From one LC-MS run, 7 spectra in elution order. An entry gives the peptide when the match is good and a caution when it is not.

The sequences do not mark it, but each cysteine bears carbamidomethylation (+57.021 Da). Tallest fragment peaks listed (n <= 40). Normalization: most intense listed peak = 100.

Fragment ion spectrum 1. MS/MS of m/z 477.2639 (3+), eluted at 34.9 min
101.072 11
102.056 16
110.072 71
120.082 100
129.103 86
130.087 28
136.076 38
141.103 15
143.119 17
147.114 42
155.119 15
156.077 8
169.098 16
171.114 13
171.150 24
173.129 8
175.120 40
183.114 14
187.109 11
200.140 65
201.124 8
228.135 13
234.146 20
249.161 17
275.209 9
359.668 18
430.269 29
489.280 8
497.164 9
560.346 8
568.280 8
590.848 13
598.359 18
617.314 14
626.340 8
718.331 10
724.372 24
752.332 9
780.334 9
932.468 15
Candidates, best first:
1. NLHTHDIPAPVSK isolated at M+1	0.99
Order taken from the database: N1-L2, H3-D6, P8-A9, P10-V11
Fragment assignments:
- imm. H, 110.072
- y(1)-H2O, 129.103
- y(1)-NH3, 130.087
- y(1), 147.114
- a(2), 200.140
- b(2), 228.135
- y(2), 234.146
- b(6)²⁺, 359.668
- y(4), 430.269
- y(6), 598.359
- b(6), 718.331

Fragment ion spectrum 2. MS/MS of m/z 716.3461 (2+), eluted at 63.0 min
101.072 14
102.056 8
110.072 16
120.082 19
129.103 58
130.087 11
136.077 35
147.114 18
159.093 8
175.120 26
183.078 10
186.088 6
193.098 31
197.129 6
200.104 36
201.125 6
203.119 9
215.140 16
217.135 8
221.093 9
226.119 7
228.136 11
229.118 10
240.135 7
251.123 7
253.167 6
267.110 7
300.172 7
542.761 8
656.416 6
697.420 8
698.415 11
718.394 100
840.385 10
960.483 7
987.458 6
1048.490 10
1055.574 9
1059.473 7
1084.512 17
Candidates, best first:
1. AQFPFGPESEGHK isolated at M+1	0.90
Order taken from the database: A1-Q2, G6-H12
Fragment assignments:
- imm. Q, 101.072
- imm. E, 102.056
- imm. H, 110.072
- imm. F, 120.082
- y(1)-H2O, 129.103
- y(1)-NH3, 130.087
- y(1), 147.114
- b(2)-NH3, 183.078
- b(2), 200.104
- y(10)²⁺, 542.761
- y(8), 840.385
- y(9), 987.458
- y(10), 1084.512

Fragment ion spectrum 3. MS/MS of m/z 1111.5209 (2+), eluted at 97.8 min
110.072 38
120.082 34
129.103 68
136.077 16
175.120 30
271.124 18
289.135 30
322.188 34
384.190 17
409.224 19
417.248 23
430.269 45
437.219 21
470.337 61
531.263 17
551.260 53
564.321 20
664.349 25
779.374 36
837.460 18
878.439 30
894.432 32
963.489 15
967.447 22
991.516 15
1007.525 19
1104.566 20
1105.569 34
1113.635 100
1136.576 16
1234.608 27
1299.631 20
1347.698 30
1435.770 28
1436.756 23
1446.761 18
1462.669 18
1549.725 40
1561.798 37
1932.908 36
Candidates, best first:
1. KCPSAQSYYELGASDLEFR isolated at M+1	0.99
Order taken from the database: K1-C2, P3-Q6, S7-Y8, G12-D15, L16-E17
Fragment assignments:
- imm. F, 120.082
- imm. Y, 136.077
- y(1), 175.120
- b(2)-H2O, 271.124
- b(2), 289.135
- y(2), 322.188
- internal PSAQ, 384.190
- y(4), 564.321
- y(8), 894.432
- y(9), 1007.525
- y(10), 1136.576
- y(11), 1299.631
- y(13), 1549.725
- y(17), 1932.908

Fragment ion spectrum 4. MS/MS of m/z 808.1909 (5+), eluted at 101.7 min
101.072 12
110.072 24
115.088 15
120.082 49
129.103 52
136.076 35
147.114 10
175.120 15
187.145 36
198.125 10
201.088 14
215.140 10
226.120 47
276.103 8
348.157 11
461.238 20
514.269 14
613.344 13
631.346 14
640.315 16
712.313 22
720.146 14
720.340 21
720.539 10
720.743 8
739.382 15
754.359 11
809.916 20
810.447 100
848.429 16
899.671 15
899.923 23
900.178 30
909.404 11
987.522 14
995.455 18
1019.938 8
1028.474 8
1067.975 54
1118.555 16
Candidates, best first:
1. TIPQPPGYVVGTVNDAYKPPSPEHYEGSYHWTYER isolated at M+2	0.55
2. none of these	0.45
Fragment assignments:
- imm. Q, 101.072
- imm. H, 110.072
- imm. Y, 136.076
- y(1), 175.120
- a(2), 187.145
- b(2), 215.140
- internal PPGYV, 514.269
- internal PQPPGY, 640.315
- y(17)³⁺, 712.313
- y(5), 754.359
- y(22)³⁺, 909.404
- y(17)²⁺, 1067.975

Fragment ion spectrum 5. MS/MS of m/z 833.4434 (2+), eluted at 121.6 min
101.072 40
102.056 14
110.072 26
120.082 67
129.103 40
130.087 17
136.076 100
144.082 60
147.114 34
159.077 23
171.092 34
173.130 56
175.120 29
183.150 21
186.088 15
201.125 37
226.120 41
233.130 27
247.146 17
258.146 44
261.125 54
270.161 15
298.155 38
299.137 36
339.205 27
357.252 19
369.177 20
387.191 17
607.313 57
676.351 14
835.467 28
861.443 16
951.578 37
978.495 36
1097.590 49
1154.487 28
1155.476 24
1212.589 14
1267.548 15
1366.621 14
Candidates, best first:
1. LPQLSFPSVENASFK isolated at M+2	0.70
2. none of these	0.30
Fragment assignments:
- imm. Q, 101.072
- imm. E, 102.056
- imm. F, 120.082
- y(1)-H2O, 129.103
- y(1)-NH3, 130.087
- y(1), 147.114
- a(2), 183.150
- b(3), 339.205
- y(9), 978.495
- y(11), 1212.589

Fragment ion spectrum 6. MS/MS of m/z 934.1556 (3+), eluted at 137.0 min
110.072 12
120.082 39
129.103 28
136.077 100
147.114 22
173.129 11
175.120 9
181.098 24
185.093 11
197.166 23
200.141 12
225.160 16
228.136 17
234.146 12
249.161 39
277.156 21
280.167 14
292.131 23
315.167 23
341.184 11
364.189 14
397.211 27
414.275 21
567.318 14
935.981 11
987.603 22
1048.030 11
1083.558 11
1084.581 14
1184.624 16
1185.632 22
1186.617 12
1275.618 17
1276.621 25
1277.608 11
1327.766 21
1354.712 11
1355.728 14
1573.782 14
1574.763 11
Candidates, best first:
1. IYSLNIICDESYPDKPPIVTFVSK isolated at M+2	0.85
2. none of these	0.15
Order taken from the database: I1-Y2, L4-I6, I7-Y12, P13-V22
Fragment assignments:
- imm. F, 120.082
- y(1)-H2O, 129.103
- imm. Y, 136.077
- y(1), 147.114
- y(2), 234.146
- a(2), 249.161
- b(2), 277.156
- internal SLN, 315.167
- internal PDK, 341.184
- b(3), 364.189
- y(18)²⁺, 1048.030
- y(12), 1327.766

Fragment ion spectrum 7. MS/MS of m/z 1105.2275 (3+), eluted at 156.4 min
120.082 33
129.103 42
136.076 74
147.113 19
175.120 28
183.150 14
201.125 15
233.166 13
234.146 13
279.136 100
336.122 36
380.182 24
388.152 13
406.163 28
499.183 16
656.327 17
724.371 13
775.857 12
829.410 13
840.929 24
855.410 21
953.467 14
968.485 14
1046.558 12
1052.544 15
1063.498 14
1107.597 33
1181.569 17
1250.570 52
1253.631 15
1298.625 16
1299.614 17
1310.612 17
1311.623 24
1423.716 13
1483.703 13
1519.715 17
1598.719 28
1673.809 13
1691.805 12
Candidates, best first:
1. DRPNLEEVVEELKELGATQVITEEQNN(deam)SK isolated at M+1	0.65
2. DRPNLEEVVEELKELGATQVITEEQN(deam)NSK isolated at M+1	0.15
3. DRPNLEEVVEELKELGATQVITEEQ(deam)NNSK isolated at M+1	0.05
Fragment assignments (best match):
- y(1)-H2O, 129.103
- y(1), 147.113
- y(2), 234.146
- b(14)²⁺, 840.929
- b(8), 953.467
- b(9), 1052.544
- y(9), 1063.498
- b(10), 1181.569
- b(11), 1310.612
- b(11)+i, 1311.623
- b(12), 1423.716
- y(14), 1519.715

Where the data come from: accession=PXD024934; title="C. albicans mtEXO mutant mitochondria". The material is from Candida albicans. Sample details: material: isolated mitochondria; extract: FASP trypsin digest. Digested with trypsin. How were the spectra acquired? On LTQ Orbitrap Elite, using HCD.